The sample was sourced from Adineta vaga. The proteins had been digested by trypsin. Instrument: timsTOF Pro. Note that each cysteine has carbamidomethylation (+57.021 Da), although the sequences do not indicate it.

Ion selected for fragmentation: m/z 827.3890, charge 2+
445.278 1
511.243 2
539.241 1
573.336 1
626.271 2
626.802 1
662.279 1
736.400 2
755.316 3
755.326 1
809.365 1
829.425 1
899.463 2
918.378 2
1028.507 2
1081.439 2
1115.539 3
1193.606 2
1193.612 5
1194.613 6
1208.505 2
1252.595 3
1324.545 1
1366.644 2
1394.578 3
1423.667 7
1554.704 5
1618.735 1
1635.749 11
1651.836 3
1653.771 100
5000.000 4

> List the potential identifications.
VMGNHSEYYQNALK (very strong)

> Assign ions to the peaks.
445.278 y4, 511.243 a5, 539.241 b5, 573.336 y5, 626.271 b6, 626.802 y10++, 662.279 b11++, 736.400 y6, 755.316 b7, 899.463 y7, 918.378 b8, 1028.507 y8, 1081.439 b9, 1115.539 y9, 1252.595 y10, 1366.644 y11, 1394.578 b12, 1423.667 y12, 1554.704 y13, 1653.771 p

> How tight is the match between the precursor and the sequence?
Calc. m/z 827.3881, error +1.1 ppm.

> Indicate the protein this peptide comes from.
26S proteasome non-ATPase regulatory subunit 13 (EDS130_LOCUS13515, A0A814EZN9, Adineta ricciae), residues 166 to 179 (not unique: other genes encoding it, 18).

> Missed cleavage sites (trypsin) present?
Missed sites: 0.

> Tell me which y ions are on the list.
y4, y5, y6, y7, y8, y9, y10, y11, y12 and y13.